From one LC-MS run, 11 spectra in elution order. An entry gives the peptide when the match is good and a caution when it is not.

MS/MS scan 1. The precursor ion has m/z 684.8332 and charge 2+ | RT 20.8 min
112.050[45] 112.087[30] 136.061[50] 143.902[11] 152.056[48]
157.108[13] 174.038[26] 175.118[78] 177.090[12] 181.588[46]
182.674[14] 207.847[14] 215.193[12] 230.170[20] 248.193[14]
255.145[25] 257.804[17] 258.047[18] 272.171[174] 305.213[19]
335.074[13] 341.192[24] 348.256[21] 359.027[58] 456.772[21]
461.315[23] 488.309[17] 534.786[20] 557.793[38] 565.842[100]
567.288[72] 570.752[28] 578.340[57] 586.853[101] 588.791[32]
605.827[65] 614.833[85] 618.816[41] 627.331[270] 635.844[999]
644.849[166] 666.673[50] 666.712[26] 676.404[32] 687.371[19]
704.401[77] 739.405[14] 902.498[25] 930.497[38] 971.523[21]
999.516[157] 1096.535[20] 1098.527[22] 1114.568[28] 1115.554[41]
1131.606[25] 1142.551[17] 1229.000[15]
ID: [TMTpro]-RNEPES[Phospho]PR
Probability correct: 99%
Cleavages seen: 5 of 7
Precursor neutral mass: 1367.652 Da
What each peak is: 112.087 = imm R-NH3; 157.108 = y1-H2O; 175.118 = y1; 255.145 = y2-NH3; 272.171 = y2; 305.213 = tag ion; 341.192 = y3-H3PO4; 461.315 = b1; 567.288 = y5-H3PO4; 635.844 = p-H3PO4++; 676.404 = a3; 687.371 = b3-NH3; 704.401 = b3; 902.498 = a5; 930.497 = b5; 999.516 = b6-H3PO4

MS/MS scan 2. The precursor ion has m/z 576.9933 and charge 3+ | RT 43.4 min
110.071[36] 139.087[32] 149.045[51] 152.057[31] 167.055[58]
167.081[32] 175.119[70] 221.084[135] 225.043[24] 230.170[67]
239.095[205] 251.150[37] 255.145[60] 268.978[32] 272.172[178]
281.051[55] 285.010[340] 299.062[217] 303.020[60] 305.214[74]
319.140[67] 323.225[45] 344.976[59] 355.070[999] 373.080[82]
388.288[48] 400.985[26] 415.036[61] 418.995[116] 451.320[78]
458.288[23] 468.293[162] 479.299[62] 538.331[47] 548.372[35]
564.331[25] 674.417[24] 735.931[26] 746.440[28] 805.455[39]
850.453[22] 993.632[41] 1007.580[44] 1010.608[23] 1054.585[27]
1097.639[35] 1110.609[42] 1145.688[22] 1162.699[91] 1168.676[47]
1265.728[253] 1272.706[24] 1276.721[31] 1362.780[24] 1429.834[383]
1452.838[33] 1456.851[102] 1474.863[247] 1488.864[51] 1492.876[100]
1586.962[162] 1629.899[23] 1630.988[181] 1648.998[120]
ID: [TMTpro]-K[TMTpro]GAQTS[Phospho]PVPR
Probability correct: 80%
Other contenders: [TMTpro]-K[TMTpro]GAQT[Phospho]SPVPR - 5%
These differ only in where the modification sits.
Precursor neutral mass: 1727.958 Da
What each peak is under the best match: 175.119 = y1; 255.145 = y2-NH3; 272.172 = y2; 305.214 = tag ion; 468.293 = y4; 993.632 = b4; 1456.851 = b9-H3PO4

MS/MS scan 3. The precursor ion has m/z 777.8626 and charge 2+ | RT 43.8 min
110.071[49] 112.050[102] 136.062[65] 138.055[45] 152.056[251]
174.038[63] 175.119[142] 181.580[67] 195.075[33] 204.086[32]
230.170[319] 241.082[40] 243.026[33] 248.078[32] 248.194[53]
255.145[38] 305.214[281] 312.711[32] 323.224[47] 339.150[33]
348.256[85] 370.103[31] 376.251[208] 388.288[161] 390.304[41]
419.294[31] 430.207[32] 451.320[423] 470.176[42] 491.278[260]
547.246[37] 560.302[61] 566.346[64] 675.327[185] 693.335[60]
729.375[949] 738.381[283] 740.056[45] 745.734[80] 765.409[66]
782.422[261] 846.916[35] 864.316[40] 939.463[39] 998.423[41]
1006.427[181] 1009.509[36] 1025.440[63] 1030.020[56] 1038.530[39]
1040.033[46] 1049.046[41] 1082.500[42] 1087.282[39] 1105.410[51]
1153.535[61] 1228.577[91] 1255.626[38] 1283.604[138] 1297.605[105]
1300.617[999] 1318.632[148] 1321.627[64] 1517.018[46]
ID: [TMTpro]-ADS[Phospho]DSEDK[TMTpro]
Probability correct: 98%
Cleavages seen: 5 of 7
Precursor neutral mass: 1553.711 Da
What each peak is: 305.214 = tag ion; 348.256 = a1; 376.251 = b1; 451.320 = y1; 491.278 = b2; 560.302 = b3-H3PO4; 566.346 = y2; 675.327 = b4-H3PO4; 782.422 = y4; 1006.427 = b7-H3PO4

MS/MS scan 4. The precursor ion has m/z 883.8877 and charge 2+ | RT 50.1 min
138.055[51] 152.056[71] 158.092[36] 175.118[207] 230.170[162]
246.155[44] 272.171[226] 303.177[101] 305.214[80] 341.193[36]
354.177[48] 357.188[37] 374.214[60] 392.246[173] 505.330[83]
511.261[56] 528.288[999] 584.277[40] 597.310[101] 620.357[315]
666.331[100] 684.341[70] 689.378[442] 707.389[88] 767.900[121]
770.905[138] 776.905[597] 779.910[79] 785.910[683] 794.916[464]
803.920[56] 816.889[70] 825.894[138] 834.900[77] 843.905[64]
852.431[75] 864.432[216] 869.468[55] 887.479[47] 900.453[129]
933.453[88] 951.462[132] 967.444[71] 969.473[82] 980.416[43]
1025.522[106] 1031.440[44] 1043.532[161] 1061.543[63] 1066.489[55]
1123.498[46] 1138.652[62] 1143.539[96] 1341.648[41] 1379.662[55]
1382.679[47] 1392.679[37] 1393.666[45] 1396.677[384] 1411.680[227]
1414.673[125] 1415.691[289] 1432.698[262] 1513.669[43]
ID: [TMTpro]-SLDS[Phospho]PTSS[Phospho]PGAGAR
Probability correct: 95%
Cleavages seen: 9 of 13
Precursor neutral mass: 1765.761 Da
What each peak is: 158.092 = y1-NH3; 175.118 = y1; 246.155 = y2; 303.177 = y3; 305.214 = tag ion; 354.177 = int PGAGA; 357.188 = y4-NH3; 374.214 = y4; 392.246 = b1; 505.330 = b2; 511.261 = y6-NH3; 528.288 = y6; 597.310 = y7-H3PO4; 620.357 = b3; 684.341 = y8-H3PO4; 689.378 = b4-H3PO4; 834.900 = p-H3PO4++; 887.479 = b6-H3PO4; 967.444 = b6-H2O; 980.416 = y10

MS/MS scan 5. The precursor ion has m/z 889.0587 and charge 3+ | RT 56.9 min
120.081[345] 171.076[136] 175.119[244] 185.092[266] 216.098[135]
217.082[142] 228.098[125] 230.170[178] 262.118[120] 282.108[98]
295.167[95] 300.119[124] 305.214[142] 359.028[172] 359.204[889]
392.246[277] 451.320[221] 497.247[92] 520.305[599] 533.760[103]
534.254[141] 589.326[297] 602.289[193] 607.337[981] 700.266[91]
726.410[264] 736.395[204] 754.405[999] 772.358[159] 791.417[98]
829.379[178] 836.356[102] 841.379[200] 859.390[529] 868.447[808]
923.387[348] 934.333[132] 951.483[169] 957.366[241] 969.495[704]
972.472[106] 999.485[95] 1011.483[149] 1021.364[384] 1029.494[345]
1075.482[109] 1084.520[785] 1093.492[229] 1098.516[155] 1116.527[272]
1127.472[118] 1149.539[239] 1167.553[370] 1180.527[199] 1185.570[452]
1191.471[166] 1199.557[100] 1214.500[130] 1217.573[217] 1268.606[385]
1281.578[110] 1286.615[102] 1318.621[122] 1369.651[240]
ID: [TMTpro]-SQSFNTDTTTSGISSM[Oxidation]SSS[Phospho]PSR
Probability correct: 80%
Other contenders: [TMTpro]-SQSFNTDTTTSGISSM[Oxidation]S[Phospho]SSPSR - 10%; [TMTpro]-SQSFNTDTTTSGISSM[Oxidation]SS[Phospho]SPSR - 5%
These differ only in where the modification sits.
Precursor neutral mass: 2664.154 Da
What each peak is under the best match: 120.081 = imm F; 175.119 = y1; 185.092 = int PS; 216.098 = int QS; 217.082 = int TD; 262.118 = int FN; 305.214 = tag ion; 359.204 = y3; 392.246 = b1; 520.305 = b2; 589.326 = b3-H2O; 602.289 = y6-H3PO4; 607.337 = b3; 700.266 = y6; 726.410 = a4; 736.395 = b4-H2O; 754.405 = b4; 836.356 = y8-H3PO4; 868.447 = b5; 923.387 = y9-H3PO4; 934.333 = y8; 951.483 = b6-H2O; 957.366 = y9-CH4SO; 969.495 = b6; 1021.364 = y9; 1084.520 = b7; 1093.492 = y11-H3PO4; 1127.472 = y11-CH4SO; 1167.553 = b8-H2O; 1180.527 = y12-H3PO4; 1185.570 = b8; 1191.471 = y11; 1214.500 = y12-CH4SO; 1268.606 = b9-H2O; 1281.578 = y13-H3PO4; 1286.615 = b9; 1369.651 = b10-H2O

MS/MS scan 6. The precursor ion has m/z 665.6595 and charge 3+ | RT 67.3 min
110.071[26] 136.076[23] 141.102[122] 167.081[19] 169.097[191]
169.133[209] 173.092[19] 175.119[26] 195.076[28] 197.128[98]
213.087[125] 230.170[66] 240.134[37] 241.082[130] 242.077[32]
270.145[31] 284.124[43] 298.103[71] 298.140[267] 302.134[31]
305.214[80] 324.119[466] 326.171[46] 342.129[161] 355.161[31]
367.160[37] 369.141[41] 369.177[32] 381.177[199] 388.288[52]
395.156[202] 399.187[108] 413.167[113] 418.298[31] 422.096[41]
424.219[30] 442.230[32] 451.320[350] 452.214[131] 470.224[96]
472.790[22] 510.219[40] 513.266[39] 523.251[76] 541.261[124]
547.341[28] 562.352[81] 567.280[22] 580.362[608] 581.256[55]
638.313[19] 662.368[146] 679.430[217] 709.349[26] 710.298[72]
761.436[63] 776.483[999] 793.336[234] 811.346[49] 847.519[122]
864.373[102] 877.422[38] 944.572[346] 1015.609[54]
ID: [Acetyl]-S[Phospho]ETAPAETAAPAPVEK[TMTpro]
Probability correct: 90%
Other contenders: [Acetyl]-SET[Phospho]APAETAAPAPVEK[TMTpro] - 5%
These differ only in where the modification sits.
Cleavages seen: 7 of 15
Precursor neutral mass: 1993.957 Da
What each peak is under the best match: 141.102 = int AP-CO; 169.097 = int AP; 169.133 = int PV-CO; 173.092 = int TA; 197.128 = int PV; 240.134 = int APA; 241.082 = b2-H3PO4; 270.145 = int TAP; 284.124 = int ETA-H2O; 298.140 = int PAE; 302.134 = int ETA; 305.214 = tag ion; 326.171 = int PVE; 342.129 = b3-H3PO4; 369.177 = int APAE; 399.187 = int ETAP; 413.167 = b4-H3PO4; 422.096 = b3-H2O; 451.320 = y1; 470.224 = int PAETA; 472.790 = y6++; 510.219 = b5-H3PO4; 541.261 = int PAETAA; 562.352 = y2-H2O; 580.362 = y2; 581.256 = b6-H3PO4; 679.430 = y3; 710.298 = b7-H3PO4; 776.483 = y4; 811.346 = b8-H3PO4; 847.519 = y5; 944.572 = y6; 1015.609 = y7

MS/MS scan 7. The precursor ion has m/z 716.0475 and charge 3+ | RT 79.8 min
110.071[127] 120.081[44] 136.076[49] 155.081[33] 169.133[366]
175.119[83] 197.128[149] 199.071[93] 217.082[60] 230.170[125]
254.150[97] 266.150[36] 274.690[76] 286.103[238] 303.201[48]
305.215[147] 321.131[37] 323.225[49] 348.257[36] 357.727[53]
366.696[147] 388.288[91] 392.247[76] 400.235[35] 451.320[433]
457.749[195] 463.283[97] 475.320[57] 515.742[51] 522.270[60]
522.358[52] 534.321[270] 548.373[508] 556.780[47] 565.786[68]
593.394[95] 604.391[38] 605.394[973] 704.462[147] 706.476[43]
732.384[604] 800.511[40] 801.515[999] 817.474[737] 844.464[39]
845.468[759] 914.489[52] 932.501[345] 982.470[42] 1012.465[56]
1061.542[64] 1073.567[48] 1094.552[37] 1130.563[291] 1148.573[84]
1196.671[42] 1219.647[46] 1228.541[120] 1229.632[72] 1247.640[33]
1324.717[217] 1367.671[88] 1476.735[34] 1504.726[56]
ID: [TMTpro]-SAAES[Phospho]ISESVPVGPK[TMTpro]
Probability correct: 99%
Cleavages seen: 8 of 14
Precursor neutral mass: 2145.121 Da
What each peak is: 155.081 = int GP; 169.133 = int VP-CO; 197.128 = int VP; 199.071 = int SE-H2O; 217.082 = int SE; 254.150 = int PVG; 274.690 = y2++; 303.201 = y3++; 305.215 = tag ion; 392.247 = b1; 451.320 = y1; 463.283 = b2; 534.321 = b3; 548.373 = y2; 605.394 = y3; 704.462 = y4; 732.384 = b5-H3PO4; 801.515 = y5; 845.468 = b6-H3PO4; 932.501 = b7-H3PO4; 1012.465 = b7-H2O; 1061.542 = b8-H3PO4; 1073.567 = p++; 1148.573 = b9-H3PO4; 1228.541 = b9-H2O; 1247.640 = b10-H3PO4

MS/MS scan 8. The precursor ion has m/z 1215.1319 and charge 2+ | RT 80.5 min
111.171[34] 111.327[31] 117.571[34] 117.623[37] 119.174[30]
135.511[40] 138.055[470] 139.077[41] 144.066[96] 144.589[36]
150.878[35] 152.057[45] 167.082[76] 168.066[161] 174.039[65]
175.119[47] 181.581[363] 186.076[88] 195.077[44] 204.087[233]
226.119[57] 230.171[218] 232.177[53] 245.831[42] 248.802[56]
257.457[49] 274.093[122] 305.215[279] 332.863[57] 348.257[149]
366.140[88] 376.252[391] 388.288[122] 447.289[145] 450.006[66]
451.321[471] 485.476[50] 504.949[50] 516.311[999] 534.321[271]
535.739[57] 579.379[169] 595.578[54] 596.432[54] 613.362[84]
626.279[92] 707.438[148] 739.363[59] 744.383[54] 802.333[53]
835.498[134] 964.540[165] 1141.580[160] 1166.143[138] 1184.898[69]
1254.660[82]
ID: [TMTpro]-AASPPAS[Phospho]ASDLIEQQQK[TMTpro]
Probability correct: 45%
Other contenders: [TMTpro]-AAS[Phospho]PPASASDLIEQQQK[TMTpro] - 25%; [TMTpro]-AASPPASAS[Phospho]DLIEQQQK[TMTpro] - 25%
These differ only in where the modification sits.
Precursor neutral mass: 2428.249 Da
What each peak is under the best match: 305.215 = tag ion; 348.257 = a1; 376.252 = b1; 447.289 = b2; 451.321 = y1; 516.311 = b3-H2O; 534.321 = b3; 579.379 = y2; 613.362 = b4-H2O; 707.438 = y3; 835.498 = y4; 964.540 = y5; 1141.580 = b10-H3PO4; 1166.143 = p-H3PO4++; 1254.660 = b11-H3PO4

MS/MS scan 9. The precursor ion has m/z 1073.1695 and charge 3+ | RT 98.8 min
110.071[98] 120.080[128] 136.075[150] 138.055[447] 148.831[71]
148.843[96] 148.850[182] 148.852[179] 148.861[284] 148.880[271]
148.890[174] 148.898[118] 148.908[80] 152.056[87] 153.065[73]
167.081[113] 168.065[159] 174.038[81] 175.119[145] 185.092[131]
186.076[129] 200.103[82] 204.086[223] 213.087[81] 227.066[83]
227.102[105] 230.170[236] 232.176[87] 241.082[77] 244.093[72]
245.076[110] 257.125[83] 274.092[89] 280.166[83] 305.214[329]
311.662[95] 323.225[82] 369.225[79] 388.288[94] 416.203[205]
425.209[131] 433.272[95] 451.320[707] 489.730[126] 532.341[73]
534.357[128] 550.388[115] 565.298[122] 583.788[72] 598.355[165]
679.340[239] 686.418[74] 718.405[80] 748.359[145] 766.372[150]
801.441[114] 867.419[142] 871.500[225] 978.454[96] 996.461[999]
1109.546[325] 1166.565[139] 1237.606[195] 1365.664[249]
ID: [TMTpro]-MEGGSTEIGAQMPSLEGGLS[Phospho]TSDM[Oxidation]K[TMTpro]
Probability correct: 35%
Other contenders: [TMTpro]-MEGGSTEIGAQMPSLEGGLST[Phospho]SDM[Oxidation]K[TMTpro] - 25%; [TMTpro]-MEGGSTEIGAQMPSLEGGLSTS[Phospho]DM[Oxidation]K[TMTpro] - 25%; [TMTpro]-MEGGSTEIGAQMPS[Phospho]LEGGLSTSDM[Oxidation]K[TMTpro] - 10%
These differ only in where the modification sits.
Precursor neutral mass: 3216.487 Da
What each peak is under the best match: 244.093 = int EGG; 257.125 = int GAQ; 305.214 = tag ion; 451.320 = y1; 534.357 = y2-CH4SO; 565.298 = b2; 598.355 = y2; 679.340 = b4; 748.359 = b5-H2O; 766.372 = b5; 867.419 = b6; 978.454 = b7-H2O; 996.461 = b7; 1109.546 = b8; 1166.565 = b9; 1237.606 = b10; 1365.664 = b11

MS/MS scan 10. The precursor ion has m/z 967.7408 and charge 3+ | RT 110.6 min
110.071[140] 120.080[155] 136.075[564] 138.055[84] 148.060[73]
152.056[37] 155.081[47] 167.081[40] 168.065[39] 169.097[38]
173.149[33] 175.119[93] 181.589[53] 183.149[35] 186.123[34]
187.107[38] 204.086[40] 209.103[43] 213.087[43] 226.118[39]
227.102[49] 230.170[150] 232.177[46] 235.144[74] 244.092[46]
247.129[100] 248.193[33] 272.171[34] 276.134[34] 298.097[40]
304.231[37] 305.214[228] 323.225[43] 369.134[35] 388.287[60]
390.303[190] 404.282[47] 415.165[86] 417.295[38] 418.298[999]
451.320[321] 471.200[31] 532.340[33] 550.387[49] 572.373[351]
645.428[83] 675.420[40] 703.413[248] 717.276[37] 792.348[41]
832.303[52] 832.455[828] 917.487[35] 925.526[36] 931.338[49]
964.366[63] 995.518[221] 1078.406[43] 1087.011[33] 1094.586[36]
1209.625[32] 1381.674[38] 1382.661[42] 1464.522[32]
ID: [TMTpro]-LPGMEYVDGDFQC[Carbamidomethyl]HAFDS[Phospho]SNVE
Probability correct: 50%
Other contenders: [TMTpro]-LPGMEYVDGDFQC[Carbamidomethyl]HAFDSS[Phospho]NVE - 40%
These differ only in where the modification sits.
Precursor neutral mass: 2900.201 Da
What each peak is under the best match: 110.071 = imm H; 120.080 = imm F; 136.075 = imm Y; 148.060 = y1; 155.081 = int PG; 209.103 = int HA; 247.129 = y2; 276.134 = int FQ; 298.097 = int C[Carbamidomethyl]H; 305.214 = tag ion; 369.134 = int C[Carbamidomethyl]HA; 390.303 = a1; 415.165 = int PGME; 418.298 = b1; 471.200 = int HAFD; 572.373 = b3; 675.420 = a4; 703.413 = b4; 832.455 = b5; 995.518 = b6; 1094.586 = b7; 1209.625 = b8; 1381.674 = b10

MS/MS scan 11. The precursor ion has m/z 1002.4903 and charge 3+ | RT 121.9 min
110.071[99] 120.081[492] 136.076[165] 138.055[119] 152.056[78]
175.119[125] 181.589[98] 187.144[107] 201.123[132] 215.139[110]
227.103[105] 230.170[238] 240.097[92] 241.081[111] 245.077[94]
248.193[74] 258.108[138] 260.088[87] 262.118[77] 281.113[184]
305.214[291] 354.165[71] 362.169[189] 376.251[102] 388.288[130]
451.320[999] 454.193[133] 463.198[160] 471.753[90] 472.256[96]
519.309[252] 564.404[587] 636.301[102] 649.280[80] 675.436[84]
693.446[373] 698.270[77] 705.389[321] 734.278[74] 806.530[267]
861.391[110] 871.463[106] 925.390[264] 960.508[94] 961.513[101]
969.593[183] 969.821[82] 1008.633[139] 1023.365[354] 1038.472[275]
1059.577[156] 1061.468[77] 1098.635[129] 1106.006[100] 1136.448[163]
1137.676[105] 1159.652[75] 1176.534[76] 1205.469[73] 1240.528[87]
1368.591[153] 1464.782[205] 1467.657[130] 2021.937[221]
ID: [TMTpro]-S[Phospho]M[Oxidation]DSSDLSDGAVTLQEYLELK[TMTpro]
Probability correct: 98%
Cleavages seen: 9 of 20
Precursor neutral mass: 3004.449 Da
What each peak is: 136.076 = imm Y; 187.144 = int TL-CO; 201.123 = int LS; 215.139 = int TL; 240.097 = int QE-H2O; 258.108 = int QE; 260.088 = int SDG; 305.214 = tag ion; 451.320 = y1; 564.404 = y2; 636.301 = b3-H3PO4; 675.436 = y3-H2O; 693.446 = y3; 734.278 = b3; 806.530 = y4; 925.390 = b6-H3PO4; 969.593 = y5; 969.821 = p-H3PO4+++; 1023.365 = b6; 1038.472 = b7-H3PO4; 1098.635 = y6; 1136.448 = b7; 1205.469 = b8-H2O; 1240.528 = b9-H3PO4; 1368.591 = b11-H3PO4; 1467.657 = b12-H3PO4

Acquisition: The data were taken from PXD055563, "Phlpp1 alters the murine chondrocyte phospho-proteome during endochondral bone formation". This one is from Mus musculus. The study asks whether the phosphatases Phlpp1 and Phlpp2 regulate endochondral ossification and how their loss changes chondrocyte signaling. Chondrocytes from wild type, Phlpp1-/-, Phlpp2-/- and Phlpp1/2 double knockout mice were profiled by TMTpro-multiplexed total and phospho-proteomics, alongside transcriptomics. Conditions of this sample: material: chondrocytes; extract: phosphopeptide enriched (Fe-NTA); fraction: 05. Protein cleavage by trypsin. MS instrument: Orbitrap Fusion Lumos.